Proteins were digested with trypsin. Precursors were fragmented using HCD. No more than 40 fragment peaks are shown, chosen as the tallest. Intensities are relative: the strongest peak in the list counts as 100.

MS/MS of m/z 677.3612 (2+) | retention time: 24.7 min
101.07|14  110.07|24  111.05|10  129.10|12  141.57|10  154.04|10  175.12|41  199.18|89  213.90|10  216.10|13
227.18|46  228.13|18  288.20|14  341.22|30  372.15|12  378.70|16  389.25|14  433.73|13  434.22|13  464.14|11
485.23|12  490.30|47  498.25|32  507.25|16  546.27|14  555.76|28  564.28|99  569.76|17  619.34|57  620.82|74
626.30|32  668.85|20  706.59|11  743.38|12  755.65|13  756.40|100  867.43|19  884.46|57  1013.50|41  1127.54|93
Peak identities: y1 +R 175.12, y2 +I 288.20, y3 +T 389.25, y4 +T 490.30, y5 +E 619.34, y6 +H 756.40, y6²⁺ 378.70, y7 +Q 884.46, y8 +E 1013.50, y8²⁺ 507.25, y9 +N 1127.54, y9²⁺ 564.28, y10²⁺ +L 620.82, b2 +IL 227.18, b3 +N 341.22, y7-NH3 867.43, y7-H2O²⁺ 433.73, y7-NH3²⁺ 434.22, y8-H2O²⁺ 498.25, y9-NH3²⁺ 555.76, a2 199.18, p-NH3²⁺ 668.85, internal-LN 228.13, internal-NEQ 372.15, Imm-Q 101.07, Imm-H 110.07
Best hit: ILNEQHETTIR
Confidence: 0.99
Not ruled out: nothing close
Molecular formula: C57H96N18O20
Share of listed intensity explained: 85%
Backbone bonds with an ion: 10 of 10
Neutral mass: 1352.708 Da
Peptide ends: one end was not made by the enzyme